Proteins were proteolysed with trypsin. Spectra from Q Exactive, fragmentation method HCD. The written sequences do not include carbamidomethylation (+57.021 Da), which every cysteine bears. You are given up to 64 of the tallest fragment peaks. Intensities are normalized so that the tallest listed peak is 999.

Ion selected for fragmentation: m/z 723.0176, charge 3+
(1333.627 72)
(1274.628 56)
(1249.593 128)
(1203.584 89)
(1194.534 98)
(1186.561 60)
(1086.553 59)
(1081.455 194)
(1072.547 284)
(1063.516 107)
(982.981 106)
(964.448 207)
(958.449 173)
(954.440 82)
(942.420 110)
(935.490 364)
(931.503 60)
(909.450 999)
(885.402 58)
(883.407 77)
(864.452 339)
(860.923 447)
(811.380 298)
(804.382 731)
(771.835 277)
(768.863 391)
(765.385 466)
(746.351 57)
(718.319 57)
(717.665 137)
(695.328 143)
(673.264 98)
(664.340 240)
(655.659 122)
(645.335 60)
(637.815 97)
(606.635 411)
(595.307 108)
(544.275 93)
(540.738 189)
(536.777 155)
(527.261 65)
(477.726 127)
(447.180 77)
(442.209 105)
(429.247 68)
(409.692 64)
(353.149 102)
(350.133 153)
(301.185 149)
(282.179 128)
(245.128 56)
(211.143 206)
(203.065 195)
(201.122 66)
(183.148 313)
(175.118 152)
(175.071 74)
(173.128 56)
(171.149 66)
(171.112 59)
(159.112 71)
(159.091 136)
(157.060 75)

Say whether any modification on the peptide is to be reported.
No modification to report.

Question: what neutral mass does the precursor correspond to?
A neutral mass of 2166.031 Da follows from (m/z − 1.00728) × 3.

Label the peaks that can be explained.
175.118 -> y_1 | 664.340 -> y_6 | 765.385 -> y_7 | 864.452 -> y_8 | 935.490 -> y_9 | 1072.547 -> y_10 | 536.777 -> y_10++ | 1203.584 -> y_11 | 1274.628 -> y_12 | 637.815 -> y_12++ | 695.328 -> y_13++ | 768.863 -> y_14++ | 804.382 -> y_15++ | 860.923 -> y_16++ | 909.450 -> y_17++ | 606.635 -> y_17+++ | 982.981 -> y_18++ | 655.659 -> y_18+++ | 203.065 -> b_2 | 350.133 -> b_3 | 1186.561 -> y_11-NH3 | 175.071 -> a_2 | 171.112 -> int AV | 173.128 -> int VT-CO | 183.148 -> int PL-CO | 201.122 -> int VT | 211.143 -> int PL | 245.128 -> int FP | 282.179 -> int PLA | 429.247 -> int FPLA | 544.275 -> int PLAFD

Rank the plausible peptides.
SDFPLAFDAMHAVTGPYATR, 0.90